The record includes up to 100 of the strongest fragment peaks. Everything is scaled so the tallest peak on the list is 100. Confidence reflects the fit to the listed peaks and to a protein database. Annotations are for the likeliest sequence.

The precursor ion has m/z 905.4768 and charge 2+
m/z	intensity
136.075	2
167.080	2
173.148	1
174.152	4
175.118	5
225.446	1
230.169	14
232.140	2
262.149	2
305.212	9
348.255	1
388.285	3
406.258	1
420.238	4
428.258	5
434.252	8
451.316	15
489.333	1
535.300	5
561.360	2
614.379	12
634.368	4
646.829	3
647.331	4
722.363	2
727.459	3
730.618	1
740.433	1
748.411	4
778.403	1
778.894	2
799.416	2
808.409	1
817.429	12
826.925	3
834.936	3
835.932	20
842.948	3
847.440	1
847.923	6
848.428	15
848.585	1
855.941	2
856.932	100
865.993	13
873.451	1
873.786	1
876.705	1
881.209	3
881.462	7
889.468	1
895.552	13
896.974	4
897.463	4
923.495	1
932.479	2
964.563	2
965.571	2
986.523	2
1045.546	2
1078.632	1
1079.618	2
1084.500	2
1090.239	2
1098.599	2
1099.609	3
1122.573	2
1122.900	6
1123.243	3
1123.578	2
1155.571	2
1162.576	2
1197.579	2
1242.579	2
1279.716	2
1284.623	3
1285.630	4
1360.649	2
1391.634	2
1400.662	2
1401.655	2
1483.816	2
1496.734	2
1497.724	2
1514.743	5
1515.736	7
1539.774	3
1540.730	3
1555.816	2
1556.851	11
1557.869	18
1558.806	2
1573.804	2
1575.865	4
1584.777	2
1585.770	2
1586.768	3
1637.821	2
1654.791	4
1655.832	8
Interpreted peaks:
| m/z | ion |
|---|---|
| 451.316 | y_1 |
| 614.379 | y_2 |
| 727.459 | y_3 |
| 895.552 | y_5 |
| 434.252 | b_1 |
| 535.300 | b_2 |
| 634.368 | b_3 |
| 748.411 | b_4 |
| 964.563 | y_6-H3PO4 |
| 817.429 | b_5-H3PO4 |
| 1098.599 | b_8-H3PO4 |
| 406.258 | a_1 |
| 896.974 | p-NH3^2 |
| 136.075 | Imm-Y |
| 305.212 | intact tag |
| 1099.609 | b_8-H3PO4 isotope |
Candidate sequences:
* (+304.21)-ETVNS(+79.97)PAIYK(+304.21) (99%)
Modified residues: a TMTpro tag on the N-terminus, phosphorylation on S5 and a TMTpro tag on K10
Calculated mass: 1808.9571 Da
Mass error: -9.9 ppm
Share of listed intensity explained: 20%
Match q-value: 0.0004
Observed mass: 1808.939 Da
Order not shown by the fragments: P6-A7

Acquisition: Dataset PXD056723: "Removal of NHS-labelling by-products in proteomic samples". Species listed for the study: Homo sapiens and Bos taurus. The study develops a post-labelling treatment to reverse over-labelling of serine, threonine and tyrosine residues by NHS-ester isobaric (TMT) reagents, aiming to improve identification and quantitation. A BSA/casein digest was treated with methanol, ammonium hydroxide, hydroxylamine or methylamine, and TMTpro-labelled Expi293 human cell peptides were quenched with Tris, hydroxylamine or methylamine, then pooled and phospho-enriched to test compatibility with phosphopeptides. Sample conditions: strain: Expi293; material: cell line tryptic peptides; treatment: pooled quench conditions; extract: phosphopeptide enriched (Zr IMAC); pooled channels: Tris, hydroxylamine, methylamine quench. Digestion: trypsin. Fragmentation by HCD; spectra measured on Orbitrap Ascend.